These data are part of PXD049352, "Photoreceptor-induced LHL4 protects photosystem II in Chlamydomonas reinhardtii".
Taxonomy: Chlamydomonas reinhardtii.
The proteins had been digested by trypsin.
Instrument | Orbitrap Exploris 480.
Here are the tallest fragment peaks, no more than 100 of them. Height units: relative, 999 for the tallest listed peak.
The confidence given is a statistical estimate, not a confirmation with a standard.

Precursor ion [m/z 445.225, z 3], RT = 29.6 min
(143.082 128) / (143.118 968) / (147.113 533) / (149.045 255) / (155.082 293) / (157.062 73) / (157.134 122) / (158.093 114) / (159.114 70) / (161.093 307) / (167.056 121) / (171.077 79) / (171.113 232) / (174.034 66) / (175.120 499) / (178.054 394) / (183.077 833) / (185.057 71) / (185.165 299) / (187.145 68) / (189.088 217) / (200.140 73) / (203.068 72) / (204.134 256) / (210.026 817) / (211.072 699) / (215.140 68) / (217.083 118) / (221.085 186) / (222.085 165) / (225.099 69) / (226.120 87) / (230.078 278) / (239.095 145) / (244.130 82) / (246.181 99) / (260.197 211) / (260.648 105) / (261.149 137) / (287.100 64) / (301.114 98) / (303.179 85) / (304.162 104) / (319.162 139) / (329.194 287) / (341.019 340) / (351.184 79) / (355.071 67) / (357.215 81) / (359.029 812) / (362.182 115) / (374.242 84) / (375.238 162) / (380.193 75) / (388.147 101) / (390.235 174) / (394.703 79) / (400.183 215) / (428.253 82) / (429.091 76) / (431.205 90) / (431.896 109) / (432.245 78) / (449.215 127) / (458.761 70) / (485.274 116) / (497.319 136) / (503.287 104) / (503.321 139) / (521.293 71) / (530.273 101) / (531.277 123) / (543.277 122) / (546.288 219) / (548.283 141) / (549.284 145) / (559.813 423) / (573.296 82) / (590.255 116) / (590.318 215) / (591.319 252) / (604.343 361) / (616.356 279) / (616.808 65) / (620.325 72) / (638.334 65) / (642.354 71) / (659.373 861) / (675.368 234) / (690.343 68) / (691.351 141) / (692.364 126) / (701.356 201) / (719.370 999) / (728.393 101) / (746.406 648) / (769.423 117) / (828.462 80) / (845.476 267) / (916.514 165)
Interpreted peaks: 147.113 y1, 204.134 y2, 319.162 y3, 432.245 y4, 675.368 y6, 746.406 y7, 845.476 y8, 916.514 y9, 458.761 y9 2+, 573.296 y11 2+, 616.808 y12 2+, 189.088 b2, 728.393 y7-H2O, 171.077 b2-H2O, 161.093 a2
Likeliest peptide: TSDNAVADKIDGK
Confidence in the match: 0.99
Alternative assignments: none in contention
Modifications: none; Elemental formula: C54H92N16O23; Bond coverage: 10 of 12; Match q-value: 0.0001; Organism: Chlamydomonas reinhardtii; Observed mass: 1332.653 Da; Stretches of unproven order: D3-N4, D8-K9